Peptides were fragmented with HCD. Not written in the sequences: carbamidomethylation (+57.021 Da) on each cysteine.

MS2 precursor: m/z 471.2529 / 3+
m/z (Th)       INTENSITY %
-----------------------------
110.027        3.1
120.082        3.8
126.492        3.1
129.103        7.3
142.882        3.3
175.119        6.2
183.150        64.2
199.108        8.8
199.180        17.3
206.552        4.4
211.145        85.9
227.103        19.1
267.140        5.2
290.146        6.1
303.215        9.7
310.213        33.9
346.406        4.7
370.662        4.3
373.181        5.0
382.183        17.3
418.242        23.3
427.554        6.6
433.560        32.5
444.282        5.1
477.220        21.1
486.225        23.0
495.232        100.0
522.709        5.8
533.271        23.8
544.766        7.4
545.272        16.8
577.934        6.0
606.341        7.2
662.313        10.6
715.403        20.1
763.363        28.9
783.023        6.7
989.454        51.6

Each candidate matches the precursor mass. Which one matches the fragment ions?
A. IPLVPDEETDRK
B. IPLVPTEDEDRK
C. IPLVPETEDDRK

Answer: C, IPLVPETEDDRK. Number of matched b and y ions: 6 for A, 7 for B and 11 for C.

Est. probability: 99%
Assigned peaks:
* 495.232 = y8²⁺
* 211.145 = b2
* 183.150 = a2
* 989.454 = y8
* 310.213 = internal PLV
* 433.560 = y11³⁺
* 763.363 = y6
* 533.271 = y4
* 418.242 = y3
* 486.225 = y8-H2O²⁺
* 227.103 = internal PE
* 382.183 = y6²⁺
* 662.313 = y5
* 303.215 = y2
* 199.108 = internal PE-CO
* 544.766 = y9²⁺
* 129.103 = y1-H2O
* 267.140 = y4²⁺
* 373.181 = y6-H2O²⁺